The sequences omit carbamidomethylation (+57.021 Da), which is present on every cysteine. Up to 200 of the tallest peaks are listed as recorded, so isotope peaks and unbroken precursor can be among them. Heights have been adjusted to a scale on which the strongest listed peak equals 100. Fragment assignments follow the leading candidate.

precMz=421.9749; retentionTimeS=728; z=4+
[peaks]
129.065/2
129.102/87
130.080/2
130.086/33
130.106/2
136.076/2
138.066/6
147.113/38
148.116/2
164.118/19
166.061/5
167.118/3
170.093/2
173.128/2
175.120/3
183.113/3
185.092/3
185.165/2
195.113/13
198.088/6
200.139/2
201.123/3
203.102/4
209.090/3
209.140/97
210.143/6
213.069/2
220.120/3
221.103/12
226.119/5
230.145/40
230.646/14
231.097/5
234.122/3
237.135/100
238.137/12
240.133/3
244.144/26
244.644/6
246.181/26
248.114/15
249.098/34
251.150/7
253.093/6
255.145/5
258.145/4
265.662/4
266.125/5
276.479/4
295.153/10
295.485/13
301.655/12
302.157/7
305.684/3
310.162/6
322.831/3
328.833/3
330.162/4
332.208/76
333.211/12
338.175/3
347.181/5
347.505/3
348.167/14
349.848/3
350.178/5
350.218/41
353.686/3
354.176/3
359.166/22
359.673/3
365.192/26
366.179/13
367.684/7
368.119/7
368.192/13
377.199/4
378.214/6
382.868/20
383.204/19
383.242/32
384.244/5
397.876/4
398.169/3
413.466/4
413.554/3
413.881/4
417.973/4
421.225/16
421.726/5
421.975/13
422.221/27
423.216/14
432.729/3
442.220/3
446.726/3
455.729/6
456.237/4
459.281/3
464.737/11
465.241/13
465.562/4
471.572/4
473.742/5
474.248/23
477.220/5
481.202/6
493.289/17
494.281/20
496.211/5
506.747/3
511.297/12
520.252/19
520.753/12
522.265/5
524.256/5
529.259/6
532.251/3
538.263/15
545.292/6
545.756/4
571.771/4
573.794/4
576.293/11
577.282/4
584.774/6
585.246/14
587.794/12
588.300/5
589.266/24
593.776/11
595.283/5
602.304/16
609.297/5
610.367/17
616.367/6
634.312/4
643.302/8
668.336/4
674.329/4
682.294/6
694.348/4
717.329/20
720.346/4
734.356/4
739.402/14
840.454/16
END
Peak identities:
- 147.113: y1 +K
- 246.181: y2 +V
- 383.242: y3 +H
- 511.297: y4 +Q
- 610.367: y5 +V
- 305.684: y5++
- 739.402: y6 +E
- 840.454: y7 +T
- 668.336: y11++
- 237.135: b2 +HV
- 350.218: b3 +L
- 244.144: b4++ +H
- 602.304: b5 +D
- 301.655: b5++
- 717.329: b6 +D
- 359.166: b6++
- 473.742: b8++ +KT
- 538.263: b9++ +E
- 587.794: b10++ +V
- 720.346: b12++ +QH
- 129.102: y1-H2O
- 130.086: y1-NH3
- 493.289: y4-H2O
- 332.208: b3-H2O
- 464.737: b8-H2O++
- 529.259: b9-H2O++
- 643.302: b11-NH3++
- 209.140: a2
- 421.975: prec++++
- 203.102: int. TE-CO
- 231.097: int. TE
- 251.150: int. LH
- 253.093: int. HD
- 266.125: int. QH
- 365.192: int. VQH
- 366.179: int. LHD
- 368.119: int. HDD
- 481.202: int. LHDD
- 496.211: int. HDDK
- 130.106: y1-H2O iso1
- 148.116: y1 iso1
- 210.143: a2 iso1
- 238.137: b2 iso1
- 244.644: b4++ iso1
- 302.157: b5++ iso1
- 333.211: b3-H2O iso1
- 384.244: y3 iso1
- 465.241: b8-H2O++ iso1
- 588.300: b10++ iso1
Assignment: HVLHDDKTEVQHVK
Confidence in the match: very strong
Molecular formula: C73H117N23O23
Error: +0.7 ppm
Matched intensity: 57%
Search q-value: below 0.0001
Neutral mass: 1683.870 Da
Residues the ladder does not order: H1-V2

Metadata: Material from Mytilus edulis was analysed. Sample details: material: digestive gland mitochondria; extract: phosphoprotein enrichment; treatment: hypoxia-reoxygenation (10 min anoxia, 15 min reoxygenation). The enzyme used for digestion was trypsin. The spectra were recorded on Q Exactive.